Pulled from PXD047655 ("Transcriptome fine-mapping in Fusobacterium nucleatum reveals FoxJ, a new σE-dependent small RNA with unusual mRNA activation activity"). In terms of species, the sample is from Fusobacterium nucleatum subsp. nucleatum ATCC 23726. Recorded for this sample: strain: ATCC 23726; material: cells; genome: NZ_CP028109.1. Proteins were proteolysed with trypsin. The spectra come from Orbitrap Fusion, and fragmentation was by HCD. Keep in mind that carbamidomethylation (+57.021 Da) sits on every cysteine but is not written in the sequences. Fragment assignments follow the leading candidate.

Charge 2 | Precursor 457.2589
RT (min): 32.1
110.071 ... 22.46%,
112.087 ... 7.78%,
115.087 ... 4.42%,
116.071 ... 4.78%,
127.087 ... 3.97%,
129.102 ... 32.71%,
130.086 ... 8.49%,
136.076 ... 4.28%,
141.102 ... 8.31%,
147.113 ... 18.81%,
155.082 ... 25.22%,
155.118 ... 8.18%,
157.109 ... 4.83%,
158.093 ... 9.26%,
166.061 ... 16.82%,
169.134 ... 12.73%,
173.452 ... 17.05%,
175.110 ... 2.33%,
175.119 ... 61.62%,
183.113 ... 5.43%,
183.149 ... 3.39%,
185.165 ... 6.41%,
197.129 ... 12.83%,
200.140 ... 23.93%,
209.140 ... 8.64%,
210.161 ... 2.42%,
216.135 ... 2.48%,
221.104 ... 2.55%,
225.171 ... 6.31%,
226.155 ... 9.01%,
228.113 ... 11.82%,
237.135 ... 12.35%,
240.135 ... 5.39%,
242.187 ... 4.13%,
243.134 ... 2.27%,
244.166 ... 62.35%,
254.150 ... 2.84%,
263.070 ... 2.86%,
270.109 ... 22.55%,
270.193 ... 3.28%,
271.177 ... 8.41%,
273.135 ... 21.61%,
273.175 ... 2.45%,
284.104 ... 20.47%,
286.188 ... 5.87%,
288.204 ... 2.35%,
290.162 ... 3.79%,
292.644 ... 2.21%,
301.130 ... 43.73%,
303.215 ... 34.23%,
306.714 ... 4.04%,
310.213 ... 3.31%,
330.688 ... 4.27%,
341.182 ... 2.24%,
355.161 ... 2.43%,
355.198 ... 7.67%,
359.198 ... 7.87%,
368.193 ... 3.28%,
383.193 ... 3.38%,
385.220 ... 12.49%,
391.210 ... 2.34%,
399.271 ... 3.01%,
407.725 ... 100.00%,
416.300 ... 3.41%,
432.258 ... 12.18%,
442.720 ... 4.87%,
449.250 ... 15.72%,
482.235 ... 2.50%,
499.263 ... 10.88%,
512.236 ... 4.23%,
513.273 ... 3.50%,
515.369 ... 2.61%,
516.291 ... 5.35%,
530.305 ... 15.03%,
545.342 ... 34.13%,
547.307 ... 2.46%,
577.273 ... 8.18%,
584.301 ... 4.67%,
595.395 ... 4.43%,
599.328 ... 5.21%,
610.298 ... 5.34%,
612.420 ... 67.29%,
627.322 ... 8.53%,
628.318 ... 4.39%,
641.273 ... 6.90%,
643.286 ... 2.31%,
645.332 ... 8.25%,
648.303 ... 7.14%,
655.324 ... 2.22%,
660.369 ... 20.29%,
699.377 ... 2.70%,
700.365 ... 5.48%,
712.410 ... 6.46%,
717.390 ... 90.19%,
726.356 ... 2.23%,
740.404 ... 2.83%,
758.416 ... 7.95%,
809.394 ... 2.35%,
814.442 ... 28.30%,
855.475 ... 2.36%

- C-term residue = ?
  Arginine (R)

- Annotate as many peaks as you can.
  175.12 [y(1) +R]; 303.22 [y(2) +K]; 432.26 [y(3) +E]; 545.34 [y(4) +I]; 273.18 [y(4)^2]; 660.37 [y(5) +D]; 330.69 [y(5)^2]; 717.39 [y(6) +G]; 359.20 [y(6)^2]; 814.44 [y(7) +P]; 407.73 [y(7)^2]; 197.13 [b(2) +VP]; 254.15 [b(3) +G]; 157.11 [y(1)-H2O]; 158.09 [y(1)-NH3]; 286.19 [y(2)-NH3]; 699.38 [y(6)-H2O]; 700.37 [y(6)-NH3]; 169.13 [a(2)]; 226.16 [a(3)]; 270.11 [internal PGD]; 383.19 [internal PGDI]; 512.24 [internal PGDIE]; 112.09 [immonium R-NH3]

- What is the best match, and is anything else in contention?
  1. VPGDIEKR | confident, 99%
Apparently also in the isolation window: RIDNQLR, charge 2, m/z 457.76; its peaks: 270.19 [b(2)]; 288.20 [y(2)]; 385.22 [b(3)]; 499.26 [b(4)]; 530.31 [y(4)]; 627.32 [b(5)]; 645.33 [y(5)]; 740.40 [b(6)]; 758.42 [y(6)]